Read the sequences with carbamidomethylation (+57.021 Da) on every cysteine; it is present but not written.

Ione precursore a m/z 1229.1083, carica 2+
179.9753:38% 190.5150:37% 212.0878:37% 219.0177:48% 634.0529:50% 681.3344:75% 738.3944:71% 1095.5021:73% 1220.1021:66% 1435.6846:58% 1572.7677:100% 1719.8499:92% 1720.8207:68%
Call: ESHATLVFHNLLGEIDQQYSR (confidence 0.60) / other (confidence 0.40)
Neutral mass: 2456.202 Da
Fragment assignments:
y5: 681.3344
y9: 1095.5021
y13: 1572.7677
y14: 1719.8499
p-H2O++: 1220.1021

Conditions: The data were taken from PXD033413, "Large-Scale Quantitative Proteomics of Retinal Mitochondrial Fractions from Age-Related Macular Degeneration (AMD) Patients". Origin (species): Homo sapiens. Conditions of this sample: material: retinal pigment epithelium, organelle-enriched fraction; clinical group: early AMD (Minnesota Grading System stage 2). Proteins were proteolysed with trypsin. The peptides were measured on Orbitrap Fusion Lumos.